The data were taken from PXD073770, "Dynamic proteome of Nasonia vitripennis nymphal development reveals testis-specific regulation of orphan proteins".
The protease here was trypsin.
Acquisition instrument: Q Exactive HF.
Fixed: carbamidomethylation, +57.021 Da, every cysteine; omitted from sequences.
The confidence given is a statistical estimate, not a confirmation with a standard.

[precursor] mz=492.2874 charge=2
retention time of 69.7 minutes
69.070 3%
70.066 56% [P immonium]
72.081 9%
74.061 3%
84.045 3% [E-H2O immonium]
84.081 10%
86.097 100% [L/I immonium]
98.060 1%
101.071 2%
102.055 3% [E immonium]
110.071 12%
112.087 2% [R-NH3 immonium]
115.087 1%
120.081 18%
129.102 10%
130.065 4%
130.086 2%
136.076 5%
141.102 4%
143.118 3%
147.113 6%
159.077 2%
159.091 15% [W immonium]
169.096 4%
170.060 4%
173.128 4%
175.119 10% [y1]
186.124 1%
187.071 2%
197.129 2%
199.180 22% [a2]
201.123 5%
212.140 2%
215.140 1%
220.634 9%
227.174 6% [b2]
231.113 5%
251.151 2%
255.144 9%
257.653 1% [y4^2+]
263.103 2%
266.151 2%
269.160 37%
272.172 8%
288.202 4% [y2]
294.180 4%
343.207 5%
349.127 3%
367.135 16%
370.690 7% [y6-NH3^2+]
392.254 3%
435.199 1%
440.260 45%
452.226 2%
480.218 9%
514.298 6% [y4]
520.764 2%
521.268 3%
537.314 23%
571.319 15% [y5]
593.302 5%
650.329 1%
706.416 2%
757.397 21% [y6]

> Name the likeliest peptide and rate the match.
1. LLWGPELR: 0.99